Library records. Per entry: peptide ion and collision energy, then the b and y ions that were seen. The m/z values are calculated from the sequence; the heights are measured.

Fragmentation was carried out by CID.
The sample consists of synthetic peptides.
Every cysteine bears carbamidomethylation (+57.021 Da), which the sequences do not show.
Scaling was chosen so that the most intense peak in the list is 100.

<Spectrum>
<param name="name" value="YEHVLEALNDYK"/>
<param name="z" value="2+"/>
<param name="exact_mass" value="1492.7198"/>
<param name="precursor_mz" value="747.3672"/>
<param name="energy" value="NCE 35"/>
<moz>293.11 310.18 362.19 386.19 425.20 430.17 478.25 483.25 529.24 535.27 539.25 592.78 601.31 642.32 652.33 665.84 674.31 723.37 771.37 842.40 852.41 955.49 965.49 1064.56 1069.53 1184.56 1201.62 1330.66 1347.62</moz>
<I>1.1 17.0 0.2 0.5 3.8 25.7 0.3 0.2 25.0 0.2 11.9 2.4 100.0 19.2 11.1 2.5 0.3 24.5 17.3 10.0 31.4 15.1 83.9 29.7 3.4 23.5 7.2 0.5 5.3</I>
<ann>"b2" "y2" "y6^2" "b6^2" "y3" "b3" "b8^2" "y8^2" "b4" "b9^2" "y4" "b10^2" "y10^2" "b5" "y5" "y11^2" "b11^2" "y6" "b6" "b7" "y7" "b8" "y8" "y9" "b9" "b10" "y10" "y11" "b11"</ann>
</Spectrum>

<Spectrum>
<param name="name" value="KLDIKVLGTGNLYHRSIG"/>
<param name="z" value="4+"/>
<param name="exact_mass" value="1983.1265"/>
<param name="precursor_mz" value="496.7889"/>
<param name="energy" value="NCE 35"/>
<moz>179.11 189.12 190.44 200.14 216.63 233.16 242.19 270.85 276.16 282.49 285.16 299.70 320.51 323.54 339.51 342.55 349.23 357.21 366.69 373.20 380.56 392.20 405.78 418.26 423.24 429.90 432.26 434.29 470.30 472.61 480.26 484.81 505.62 508.77 513.32 518.30 559.29 569.32 570.33 570.34 581.66 587.80 598.39 626.88 644.34 693.88 697.46 708.42 732.38 757.93 810.54 814.47 845.46 855.00 867.57 871.98 898.51 928.52 959.51 968.61 1016.53 1025.64 1117.57 1139.68 1174.60 1252.76 1287.68</moz>
<I>0.1 0.7 0.2 0.8 0.3 0.2 7.7 0.5 0.6 0.4 10.4 1.1 0.2 1.5 7.9 2.8 7.9 42.6 8.3 0.4 0.9 14.5 9.3 0.7 2.0 6.3 10.6 4.1 11.9 3.3 7.0 3.2 8.1 10.0 2.1 5.8 10.4 46.5 37.9 37.9 35.2 81.2 24.1 9.6 100.0 78.1 6.3 4.0 15.5 7.9 0.9 1.7 2.2 0.1 0.3 0.2 1.0 0.1 0.4 0.1 0.6 0.1 0.1 0.1 0.3 0.1 0.1</I>
<ann>"b3^2" "y2" "y5^3" "b5^3" "y4^2" "b6^3" "b2" "b7^3" "y3" "y7^3" "y5^2" "b5^2" "y8^3" "b9^3" "y9^3" "b10^3" "b6^2" "b3" "y6^2" "y10^3" "b11^3" "y11^3" "b7^2" "b12^3" "y7^2" "y12^3" "y4" "b8^2" "b4" "b13^3" "y8^2" "b9^2" "y14^3" "y9^2" "b10^2" "b14^3" "y10^2" "y5" "b15^3" "b11^2" "y16^3" "y11^2" "b5" "b12^2" "y12^2" "y13^2" "b6" "b13^2" "y6" "y14^2" "b7" "y15^2" "y7" "b15^2" "b8" "y16^2" "b16^2" "y17^2" "y8" "b9" "y9" "b10" "y10" "b11" "y11" "b12" "y12"</ann>
</Spectrum>

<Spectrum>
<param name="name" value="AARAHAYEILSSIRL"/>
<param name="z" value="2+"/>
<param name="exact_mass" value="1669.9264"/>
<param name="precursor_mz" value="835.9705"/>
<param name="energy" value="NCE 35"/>
<moz>288.20 299.18 370.22 371.19 401.26 401.29 435.71 488.32 492.26 507.28 547.32 548.80 575.35 578.32 592.31 635.83 651.36 688.44 692.37 741.38 770.42 800.45 801.52 870.42 930.56 983.51 1093.63 1096.59 1164.66 1183.62 1270.65 1301.72 1372.76 1383.74</moz>
<I>3.0 7.6 6.1 3.1 3.5 3.5 14.1 4.6 19.8 6.3 1.1 13.6 9.5 6.3 5.3 3.7 5.1 16.5 2.5 11.9 100.0 13.6 31.6 30.2 10.5 11.5 25.1 14.3 22.8 6.5 5.1 18.1 22.6 5.2</I>
<ann>"y2" "b3" "b4" "b7^2" "y7^2" "y3" "b8^2" "y4" "b9^2" "b5" "y9^2" "b10^2" "y5" "b6" "b11^2" "b12^2" "y11^2" "y6" "b13^2" "b7" "b14^2" "y14^2" "y7" "b8" "y8" "b9" "y9" "b10" "y10" "b11" "b12" "y11" "y12" "b13"</ann>
</Spectrum>

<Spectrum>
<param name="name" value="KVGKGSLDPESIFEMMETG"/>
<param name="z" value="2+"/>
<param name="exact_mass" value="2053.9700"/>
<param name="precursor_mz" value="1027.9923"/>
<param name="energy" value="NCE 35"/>
<moz>306.13 413.29 437.17 470.31 506.28 557.34 568.21 606.34 670.42 697.25 744.39 785.45 809.91 844.32 875.43 882.50 885.90 914.41 939.95 957.41 990.48 1011.55 1044.44 1098.58 1173.48 1211.66 1270.53 1358.73 1385.56 1487.77 1498.64 1585.68 1618.81 1642.70 1749.85 1770.79 1827.81 1878.90 1926.88</moz>
<I>0.3 2.9 1.1 1.0 0.8 1.8 2.2 1.0 8.4 2.5 4.1 100.0 17.4 7.3 28.2 3.4 1.2 3.4 65.3 2.4 60.1 11.5 1.3 4.7 0.5 21.1 52.9 10.4 1.1 11.4 0.4 0.3 5.5 0.9 1.5 0.2 0.8 0.2 0.2</I>
<ann>"y3" "b4" "y4" "b5" "b10^2" "b6" "y5" "b12^2" "b7" "y6" "b14^2" "b8" "b15^2" "y7" "b16^2" "b9" "y16^2" "y17^2" "b17^2" "y8" "b18^2" "b10" "y9" "b11" "y10" "b12" "y11" "b13" "y12" "b14" "y13" "y14" "b15" "y15" "b16" "y16" "y17" "b17" "y18"</ann>
</Spectrum>

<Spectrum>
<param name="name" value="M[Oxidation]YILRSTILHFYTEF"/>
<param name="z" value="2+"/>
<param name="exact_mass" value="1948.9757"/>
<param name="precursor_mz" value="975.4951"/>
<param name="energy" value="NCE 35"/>
<moz>295.13 311.11 396.18 424.19 441.23 497.77 535.27 537.27 554.32 559.24 622.84 629.31 693.38 696.38 706.31 707.36 763.90 777.91 780.41 820.45 828.43 843.37 881.45 892.96 956.45 994.54 1069.54 1107.62 1170.58 1244.68 1257.61 1391.75 1413.72 1526.80 1554.81 1639.88 1655.86</moz>
<I>0.7 2.9 4.4 2.7 1.6 3.0 1.6 3.3 3.7 4.6 38.6 4.9 5.3 64.8 11.5 6.6 14.9 49.2 10.2 19.7 40.4 44.6 17.8 100.0 29.6 29.4 7.5 55.9 1.9 42.2 6.2 14.1 2.3 2.7 2.6 1.8 0.6</I>
<ann>"y2" "b2" "y3" "b3" "b7^2" "b8^2" "y8^2" "b4" "b9^2" "y4" "b10^2" "y10^2" "b5" "b11^2" "y5" "y11^2" "y12^2" "b12^2" "b6" "y13^2" "b13^2" "y6" "b7" "b14^2" "y7" "b8" "y8" "b9" "y9" "b10" "y10" "b11" "y11" "y12" "b12" "y13" "b13"</ann>
</Spectrum>

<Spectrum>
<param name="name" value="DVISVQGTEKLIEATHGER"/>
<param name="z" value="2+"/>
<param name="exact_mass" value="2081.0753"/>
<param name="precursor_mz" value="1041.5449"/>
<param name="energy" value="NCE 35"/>
<moz>304.16 328.19 361.18 415.22 498.24 513.27 514.29 529.28 577.32 599.29 642.35 642.36 670.33 692.36 699.37 742.40 784.90 799.37 800.41 834.44 861.46 877.96 912.45 929.46 954.49 1025.54</moz>
<I>1.1 4.2 11.5 7.7 23.4 2.3 4.5 3.0 1.8 28.0 8.5 8.5 77.0 1.3 6.9 5.1 7.8 92.3 65.9 35.3 3.2 16.3 84.3 7.7 13.1 100.0</I>
<ann>"y2" "b3" "y3" "b4" "y4" "y9^2" "b5" "b10^2" "y10^2" "y5" "b6" "b12^2" "y6" "y12^2" "b7" "b14^2" "y14^2" "y7" "b8" "y15^2" "b16^2" "y16^2" "y8" "b9" "b18^2" "y9"</ann>
</Spectrum>

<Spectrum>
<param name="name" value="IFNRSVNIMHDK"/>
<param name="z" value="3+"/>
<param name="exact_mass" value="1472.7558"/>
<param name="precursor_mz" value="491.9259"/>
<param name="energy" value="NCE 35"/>
<moz>147.11 200.10 261.16 262.14 265.62 309.67 322.17 359.21 375.20 379.19 399.20 416.23 428.72 472.24 472.77 530.24 531.30 538.29 550.29 607.31 618.34 643.32 664.33 680.84 717.40 757.37 831.45 856.43 943.47 944.53 1075.57 1099.57</moz>
<I>1.4 1.3 6.6 3.8 1.2 0.4 2.5 3.1 0.7 8.1 9.1 4.2 1.3 1.0 6.9 18.8 6.8 0.6 2.9 100.0 2.7 9.9 13.3 71.8 8.4 16.5 7.7 0.3 0.2 1.7 0.7 0.1</I>
<ann>"y1" "y3^2" "b2" "y2" "y4^2" "b5^2" "y5^2" "b6^2" "b3" "y6^2" "y3" "b7^2" "y7^2" "y8^2" "b8^2" "y4" "b4" "b9^2" "y9^2" "y10^2" "b5" "y5" "b11^2" "y11^2" "b6" "y6" "b7" "y7" "y8" "b8" "b9" "y9"</ann>
</Spectrum>

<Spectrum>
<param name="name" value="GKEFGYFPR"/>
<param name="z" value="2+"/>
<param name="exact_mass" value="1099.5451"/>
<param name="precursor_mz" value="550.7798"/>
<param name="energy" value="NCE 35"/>
<moz>175.12 186.12 260.13 272.17 315.17 415.20 419.24 458.22 462.23 519.26 522.27 582.30 639.32 682.32 786.39 829.39 915.44 926.44</moz>
<I>2.0 18.6 0.1 9.8 18.4 0.6 20.7 2.4 19.4 13.3 8.4 13.9 52.6 10.6 83.8 10.3 100.0 2.5</I>
<ann>"y1" "b2" "b5^2" "y2" "b3" "b7^2" "y3" "y7^2" "b4" "b5" "y8^2" "y4" "y5" "b6" "y6" "b7" "y7" "b8"</ann>
</Spectrum>

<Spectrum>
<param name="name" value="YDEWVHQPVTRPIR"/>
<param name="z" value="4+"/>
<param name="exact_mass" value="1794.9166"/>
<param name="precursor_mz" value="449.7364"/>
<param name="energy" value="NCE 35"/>
<moz>175.12 181.12 193.13 271.18 279.10 280.18 288.20 321.71 368.55 371.24 385.26 401.58 408.14 415.68 419.77 463.60 471.23 479.71 483.80 503.58 506.62 528.23 541.28 544.96 552.33 594.22 601.86 628.29 693.29 694.90 706.34 741.47 754.87 759.42 811.41 830.35 838.53 958.41</moz>
<I>0.6 0.1 0.1 0.2 11.0 3.0 0.6 0.8 16.9 1.1 0.8 15.9 2.0 2.8 14.1 14.1 1.0 1.8 5.6 1.4 58.9 0.5 0.6 100.0 14.3 1.4 6.4 0.1 0.4 0.9 0.1 0.1 0.1 0.1 0.1 0.6 0.1 0.1</I>
<ann>"y1" "y4^3" "y3^2" "y4^2" "b2" "y7^3" "y2" "y5^2" "y9^3" "y6^2" "y3" "y10^3" "b3" "b6^2" "y7^2" "y11^3" "b11^3" "b7^2" "y8^2" "b12^3" "y12^3" "b8^2" "b13^3" "y13^3" "y9^2" "b4" "y10^2" "b10^2" "b5" "y11^2" "b11^2" "y6" "b12^2" "y12^2" "b13^2" "b6" "y7" "b7"</ann>
</Spectrum>

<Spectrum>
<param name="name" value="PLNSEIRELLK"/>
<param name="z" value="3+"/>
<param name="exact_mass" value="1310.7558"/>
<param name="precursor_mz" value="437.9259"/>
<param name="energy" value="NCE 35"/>
<moz>147.11 211.14 260.20 325.19 329.72 373.28 386.26 412.22 450.78 470.25 494.30 502.32 526.79 541.26 551.32 583.33 607.86 654.35 658.42 771.51 810.45 900.55 939.49 987.58 1052.57 1101.63</moz>
<I>3.2 7.2 1.4 3.9 0.1 1.6 40.7 0.9 0.7 6.7 6.4 0.3 11.0 8.7 100.0 6.6 48.6 0.2 0.4 0.8 0.6 0.1 1.2 0.2 1.3 0.1</I>
<ann>"y1" "b2" "y2" "b3" "y5^2" "y3" "y6^2" "b4" "y7^2" "b8^2" "y8^2" "y4" "b9^2" "b5" "y9^2" "b10^2" "y10^2" "b6" "y5" "y6" "b7" "y7" "b8" "y8" "b9" "y9"</ann>
</Spectrum>

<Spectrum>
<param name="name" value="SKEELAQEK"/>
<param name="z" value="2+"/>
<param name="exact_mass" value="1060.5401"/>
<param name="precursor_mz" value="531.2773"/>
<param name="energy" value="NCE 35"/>
<moz>216.13 238.13 276.16 345.18 359.19 404.21 423.71 458.22 474.22 475.25 487.76 587.30 588.34 658.34 717.38 786.40 846.42 915.44</moz>
<I>18.1 0.2 4.3 13.4 1.0 4.7 0.7 2.8 9.2 28.0 13.1 7.3 23.2 6.2 38.0 6.9 100.0 10.2</I>
<ann>"b2" "y4^2" "y2" "b3" "y6^2" "y3" "y7^2" "b8^2" "b4" "y4" "y8^2" "b5" "y5" "b6" "y6" "b7" "y7" "b8"</ann>
</Spectrum>

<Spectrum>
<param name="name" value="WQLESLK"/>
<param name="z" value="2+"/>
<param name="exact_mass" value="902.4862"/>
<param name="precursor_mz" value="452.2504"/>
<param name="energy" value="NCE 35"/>
<moz>147.11 260.20 315.15 347.23 359.21 428.23 476.27 557.27 589.36 644.30 717.41 757.39</moz>
<I>2.8 1.8 38.4 7.2 0.3 5.1 11.6 2.6 100.0 1.6 14.8 2.0</I>
<ann>"y1" "y2" "b2" "y3" "y6^2" "b3" "y4" "b4" "y5" "b5" "y6" "b6"</ann>
</Spectrum>

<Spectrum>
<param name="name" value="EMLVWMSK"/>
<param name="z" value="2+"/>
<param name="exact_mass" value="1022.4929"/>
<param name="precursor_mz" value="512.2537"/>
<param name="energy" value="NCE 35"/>
<moz>147.11 234.14 261.09 276.14 325.67 365.19 374.17 382.21 447.73 473.24 551.26 650.33 659.32 763.42 790.36 877.39</moz>
<I>0.1 3.2 2.1 0.1 0.1 23.0 1.1 2.5 0.1 1.7 100.0 11.5 0.4 7.3 0.5 0.4</I>
<ann>"y1" "y2" "b2" "y4^2" "y5^2" "y3" "b3" "y6^2" "y7^2" "b4" "y4" "y5" "b5" "y6" "b6" "b7"</ann>
</Spectrum>